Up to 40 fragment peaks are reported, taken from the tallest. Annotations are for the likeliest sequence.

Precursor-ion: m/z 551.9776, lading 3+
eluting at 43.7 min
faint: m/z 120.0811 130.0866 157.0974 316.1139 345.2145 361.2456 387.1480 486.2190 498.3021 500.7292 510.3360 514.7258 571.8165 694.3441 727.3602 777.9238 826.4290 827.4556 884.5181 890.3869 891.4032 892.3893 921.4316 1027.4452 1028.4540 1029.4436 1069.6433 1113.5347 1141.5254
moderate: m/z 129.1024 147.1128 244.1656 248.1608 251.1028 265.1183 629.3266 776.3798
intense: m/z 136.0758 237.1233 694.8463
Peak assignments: 147.1128 is y1, 244.1656 is y2, 345.2145 is y3, 884.5181 is y10, 1069.6433 is y12, 777.9238 is y17++, 157.0974 is b2, 486.2190 is b5, 130.0866 is y1-NH3, 498.3021 is y11-NH3++, 129.1024 is a2, 316.1139 is internal GEE, 387.1480 is internal GEEA
Top candidate: VGEEAVGKGAGGALLTPK (high, 90%)
Error: +0.7 ppm | Matched intensity: 23% | Backbone bonds with an ion: 8 of 17 | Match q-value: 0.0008 | Protein match: Zinc finger protein 687 (Znf687, Q9D2D7) | Location: 886-903 | Residues the ladder does not order: E3-A5, G7-K8, G9-L15

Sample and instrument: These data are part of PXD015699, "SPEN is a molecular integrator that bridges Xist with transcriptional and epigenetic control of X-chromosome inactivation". organism=Mus musculus. Sample conditions: material: nuclear extract; extract: GFP-trap immunoprecipitate. Digestion protease: trypsin. The measurements used Q Exactive HF-X as the mass spectrometer and HCD for fragmentation.